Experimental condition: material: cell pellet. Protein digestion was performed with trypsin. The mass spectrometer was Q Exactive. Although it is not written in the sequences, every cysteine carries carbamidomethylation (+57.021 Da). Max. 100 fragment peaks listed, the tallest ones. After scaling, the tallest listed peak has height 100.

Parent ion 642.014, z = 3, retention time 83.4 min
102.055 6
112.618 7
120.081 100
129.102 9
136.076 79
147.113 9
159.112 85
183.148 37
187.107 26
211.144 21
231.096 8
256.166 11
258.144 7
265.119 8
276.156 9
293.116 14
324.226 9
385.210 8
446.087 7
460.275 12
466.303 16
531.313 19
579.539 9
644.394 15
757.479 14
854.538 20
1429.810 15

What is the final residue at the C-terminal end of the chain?
Lysine, K.

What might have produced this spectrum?
SVYETEIFTPLIAAIEK
Conf.: 99%

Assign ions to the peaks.
102.06 -> imm. E; 120.08 -> imm. F; 129.10 -> y1-H2O; 136.08 -> imm. Y; 147.11 -> y1; 159.11 -> a2; 183.15 -> internal PL-CO; 187.11 -> b2; 211.14 -> internal PL; 231.10 -> internal ET; 256.17 -> internal IAA; 258.14 -> y2-H2O; 276.16 -> y2; 324.23 -> internal PLI; 385.21 -> internal AAIE; 460.28 -> y4; 466.30 -> internal PLIAA; 531.31 -> y5; 644.39 -> y6; 757.48 -> y7; 854.54 -> y8

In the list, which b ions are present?
b2.

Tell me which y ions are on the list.
y1, y2, y4, y5, y6, y7 and y8.

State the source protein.
Alanine--tRNA ligase (alaS, A0AA87NP49, Treponema medium), residues 248 to 264.